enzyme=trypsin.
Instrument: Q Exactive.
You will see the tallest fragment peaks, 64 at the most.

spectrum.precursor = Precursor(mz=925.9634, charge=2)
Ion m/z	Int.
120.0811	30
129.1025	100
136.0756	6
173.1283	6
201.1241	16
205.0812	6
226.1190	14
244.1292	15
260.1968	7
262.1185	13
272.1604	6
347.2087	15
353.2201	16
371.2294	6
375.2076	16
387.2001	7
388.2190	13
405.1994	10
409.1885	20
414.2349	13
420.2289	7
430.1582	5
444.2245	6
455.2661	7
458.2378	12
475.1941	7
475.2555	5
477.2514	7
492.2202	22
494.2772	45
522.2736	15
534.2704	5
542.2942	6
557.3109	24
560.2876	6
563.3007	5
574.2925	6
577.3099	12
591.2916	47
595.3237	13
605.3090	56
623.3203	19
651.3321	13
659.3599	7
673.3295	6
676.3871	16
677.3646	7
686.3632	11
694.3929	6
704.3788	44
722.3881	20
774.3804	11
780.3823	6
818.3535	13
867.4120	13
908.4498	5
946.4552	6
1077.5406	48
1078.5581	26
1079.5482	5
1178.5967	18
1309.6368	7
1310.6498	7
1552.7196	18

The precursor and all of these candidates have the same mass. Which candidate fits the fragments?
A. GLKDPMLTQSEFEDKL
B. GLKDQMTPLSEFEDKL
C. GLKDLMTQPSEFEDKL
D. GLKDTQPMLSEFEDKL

B
In terms of matched b and y ions, the counts are 7 for A, 12 for B, 6 for C and 6 for D.

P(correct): 99%
Fragment ions: 1077.5406 = y9, 120.0811 = imm(F), 1552.7196 = y13, 1178.5967 = y10, 867.4120 = y7, 414.2349 = b4, 651.3321 = y5, 774.3804 = b7, 260.1968 = y2, 1310.6498 = y11 M+1, 1309.6368 = y11, 780.3823 = y6, 542.2942 = b5, 673.3295 = b6